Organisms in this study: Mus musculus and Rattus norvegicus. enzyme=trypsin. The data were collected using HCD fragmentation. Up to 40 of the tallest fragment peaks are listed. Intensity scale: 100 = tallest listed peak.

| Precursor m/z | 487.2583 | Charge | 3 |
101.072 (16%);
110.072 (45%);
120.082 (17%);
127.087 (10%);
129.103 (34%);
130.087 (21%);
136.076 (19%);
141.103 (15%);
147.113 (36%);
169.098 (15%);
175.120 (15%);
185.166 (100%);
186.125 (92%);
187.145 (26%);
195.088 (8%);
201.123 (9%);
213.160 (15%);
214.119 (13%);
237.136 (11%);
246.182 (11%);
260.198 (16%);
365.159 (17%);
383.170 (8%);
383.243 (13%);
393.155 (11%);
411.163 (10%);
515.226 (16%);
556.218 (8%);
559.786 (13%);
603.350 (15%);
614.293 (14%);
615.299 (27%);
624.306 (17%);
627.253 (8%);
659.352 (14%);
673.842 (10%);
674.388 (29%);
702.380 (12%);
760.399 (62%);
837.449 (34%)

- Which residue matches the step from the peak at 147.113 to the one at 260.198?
  Observed 113.085, residue mass 113.084, matched to leucine or isoleucine (L/I).

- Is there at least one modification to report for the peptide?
  No, nothing to report.

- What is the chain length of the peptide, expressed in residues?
  It has 13 residues.

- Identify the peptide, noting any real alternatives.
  {"LVESGHYASQQIK": "very high"}

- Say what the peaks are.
  a2	185.166
H immonium	110.072
y1	147.113
y1-H2O	129.103
y7	837.449
y6	674.388
y11-H2O++	615.299
y1-NH3	130.087
Y immonium	136.076
y11++	624.306
Q immonium	101.072
y2	260.198
b2	213.160
y5	603.350
y10++	559.786
y12++	673.842
internal ESGH	411.163
internal GH	195.088

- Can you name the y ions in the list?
  y1, y2, y5, y6, y7, y10, y11 and y12.

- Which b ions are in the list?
  b2.

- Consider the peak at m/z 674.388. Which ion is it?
  It is y6 at m/z 674.388: the last 6 residues (ASQQIK), charge 1+.